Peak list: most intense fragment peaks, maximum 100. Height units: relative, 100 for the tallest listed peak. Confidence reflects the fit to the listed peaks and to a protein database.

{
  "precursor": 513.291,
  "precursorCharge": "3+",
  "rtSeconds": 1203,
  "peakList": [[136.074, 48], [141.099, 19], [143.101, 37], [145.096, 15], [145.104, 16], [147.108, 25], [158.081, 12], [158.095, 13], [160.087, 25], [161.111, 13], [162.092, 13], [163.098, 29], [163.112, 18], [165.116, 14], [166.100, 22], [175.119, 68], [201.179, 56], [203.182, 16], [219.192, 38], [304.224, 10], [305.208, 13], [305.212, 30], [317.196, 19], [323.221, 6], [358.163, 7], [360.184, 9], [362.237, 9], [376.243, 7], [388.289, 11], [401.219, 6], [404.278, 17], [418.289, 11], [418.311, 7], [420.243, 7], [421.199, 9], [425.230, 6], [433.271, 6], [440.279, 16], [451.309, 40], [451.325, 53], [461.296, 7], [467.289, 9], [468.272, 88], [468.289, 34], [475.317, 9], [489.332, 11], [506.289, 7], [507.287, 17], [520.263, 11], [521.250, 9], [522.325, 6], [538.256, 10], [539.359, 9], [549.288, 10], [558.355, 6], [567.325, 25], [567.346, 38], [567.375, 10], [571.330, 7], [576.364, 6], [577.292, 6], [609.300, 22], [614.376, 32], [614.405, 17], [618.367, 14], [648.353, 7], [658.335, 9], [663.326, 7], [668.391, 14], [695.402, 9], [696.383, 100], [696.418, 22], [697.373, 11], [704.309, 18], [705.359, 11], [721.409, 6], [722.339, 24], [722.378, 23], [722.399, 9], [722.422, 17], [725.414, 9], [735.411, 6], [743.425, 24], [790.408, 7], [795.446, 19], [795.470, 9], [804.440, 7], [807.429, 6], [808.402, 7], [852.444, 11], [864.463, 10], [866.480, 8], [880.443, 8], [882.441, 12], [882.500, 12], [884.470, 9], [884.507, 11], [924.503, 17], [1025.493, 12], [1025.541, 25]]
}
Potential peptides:
#1 [+304.2054]-YVEVEYK[+304.2054] [very high, 99%]
Theoretical neutral mass: 1536.8649 Da
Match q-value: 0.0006
Observed mass: 1536.851 Da
Order not fixed by the main ion series: none
Identified fragments:
136.074,immonium Y
305.212,whole tag
440.279,a1
451.325,y1
468.272,b1
507.287,precursor-H2O(3+)
539.359,a2
567.346,b2
614.376,y2
668.391,a3
696.383,b3
725.414,y3-H2O
743.425,y3
795.446,b4
924.503,b5

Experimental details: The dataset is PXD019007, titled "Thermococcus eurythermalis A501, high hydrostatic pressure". The sample was prepared from Thermococcus eurythermalis. Cells lysed in urea/thiourea/CHAPS, reduced, alkylated, acetone precipitated, trypsin digested, 8-plex iTRAQ labelled, pooled, SCX fractionated into 20 fractions; nano-LC C18 35 min gradient, TripleTOF 5600 IDA. The sample: strain: A501; material: cells; medium: Thermococcales rich medium; genome: CP008887-CP008888. Proteins were cut into peptides with trypsin. MS used: TripleTOF 5600.